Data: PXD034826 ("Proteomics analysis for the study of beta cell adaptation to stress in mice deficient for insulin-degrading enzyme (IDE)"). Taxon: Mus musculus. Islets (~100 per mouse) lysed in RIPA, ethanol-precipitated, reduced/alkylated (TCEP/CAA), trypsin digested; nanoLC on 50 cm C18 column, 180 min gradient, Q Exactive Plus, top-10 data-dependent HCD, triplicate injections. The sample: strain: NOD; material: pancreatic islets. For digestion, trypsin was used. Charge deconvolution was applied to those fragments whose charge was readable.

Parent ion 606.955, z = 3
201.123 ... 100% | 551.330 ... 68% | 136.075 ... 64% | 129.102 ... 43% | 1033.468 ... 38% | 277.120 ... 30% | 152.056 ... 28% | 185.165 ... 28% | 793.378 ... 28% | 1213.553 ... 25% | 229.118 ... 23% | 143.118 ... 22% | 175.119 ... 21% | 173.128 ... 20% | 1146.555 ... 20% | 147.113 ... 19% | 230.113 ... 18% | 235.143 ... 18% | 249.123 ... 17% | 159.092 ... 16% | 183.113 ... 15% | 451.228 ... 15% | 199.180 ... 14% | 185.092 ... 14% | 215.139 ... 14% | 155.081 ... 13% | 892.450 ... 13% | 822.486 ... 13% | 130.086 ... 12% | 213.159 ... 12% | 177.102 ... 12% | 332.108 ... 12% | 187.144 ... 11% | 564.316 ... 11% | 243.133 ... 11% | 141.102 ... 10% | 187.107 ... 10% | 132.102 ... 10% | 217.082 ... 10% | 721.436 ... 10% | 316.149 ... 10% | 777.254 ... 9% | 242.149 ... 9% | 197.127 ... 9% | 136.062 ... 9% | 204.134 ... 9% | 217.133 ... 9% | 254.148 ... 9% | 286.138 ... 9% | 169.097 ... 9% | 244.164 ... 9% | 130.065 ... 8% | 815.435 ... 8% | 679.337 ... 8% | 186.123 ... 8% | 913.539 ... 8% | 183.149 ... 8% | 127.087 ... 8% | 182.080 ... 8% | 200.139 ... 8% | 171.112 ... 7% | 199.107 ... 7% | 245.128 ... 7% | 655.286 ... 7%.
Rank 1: DLESDIIGDTSGH[+57.0215]FQK
ID confidence: very low, 25%
Close rivals: DLESDIIGD[+57.0215]TSGHFQK (very low, 10%)
Precursor neutral mass: 1817.843 Da
Matched peaks (first sequence):
- 147.113: y1
- 1033.468: y9
- 1146.555: y10
- 229.118: b2
- 129.102: y1-H2O
- 130.086: y1-NH3
- 655.286: b6-H2O
- 201.123: a2
- 286.138: IGD internal
- 316.149: SDI internal
- 332.108: ESD internal